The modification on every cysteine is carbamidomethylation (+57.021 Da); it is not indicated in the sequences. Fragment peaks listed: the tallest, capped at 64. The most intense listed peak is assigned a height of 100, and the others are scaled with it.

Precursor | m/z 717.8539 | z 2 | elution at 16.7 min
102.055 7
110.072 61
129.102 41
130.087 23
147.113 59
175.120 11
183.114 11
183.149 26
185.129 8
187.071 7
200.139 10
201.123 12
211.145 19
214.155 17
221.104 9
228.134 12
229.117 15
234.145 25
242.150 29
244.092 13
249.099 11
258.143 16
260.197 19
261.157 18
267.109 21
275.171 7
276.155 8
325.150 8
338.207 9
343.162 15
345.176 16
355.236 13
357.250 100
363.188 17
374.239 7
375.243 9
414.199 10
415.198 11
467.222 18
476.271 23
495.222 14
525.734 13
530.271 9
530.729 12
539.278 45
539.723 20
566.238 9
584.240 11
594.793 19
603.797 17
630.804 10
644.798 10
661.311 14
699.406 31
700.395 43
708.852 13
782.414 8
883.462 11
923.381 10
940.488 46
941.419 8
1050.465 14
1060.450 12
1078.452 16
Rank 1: IDEHGTNSSHPLK (confidence 99%)
Elemental formula: C60H95N19O22
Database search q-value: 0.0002
Organism: Caenorhabditis elegans
Observed mass: 1433.693 Da
Interpreted peaks:
102.055: E immonium
110.072: H immonium
129.102: y1-H2O
130.087: y1-NH3
147.113: y1
183.149: internal PL-CO
201.123: a2
211.145: internal PL
229.117: b2
249.099: internal EH-H2O
260.197: y2
267.109: internal EH
357.250: y3
467.222: a4
495.222: b4
530.271: y10-H2O++
530.729: b10-H2O++
539.278: y10++
539.723: b10++
594.793: y11-H2O++
603.797: y11++
644.798: b12++
661.311: y12++
708.852: prec-H2O++
782.414: y7
883.462: y8
923.381: b9-H2O
940.488: y9
1050.465: a10
1060.450: b10-H2O
1078.452: b10

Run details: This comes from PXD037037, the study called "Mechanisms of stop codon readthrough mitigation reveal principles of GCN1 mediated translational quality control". The study's record names Caenorhabditis elegans and Homo sapiens. enzyme=trypsin. Fragmentation was carried out by HCD, with Q Exactive HF as the instrument.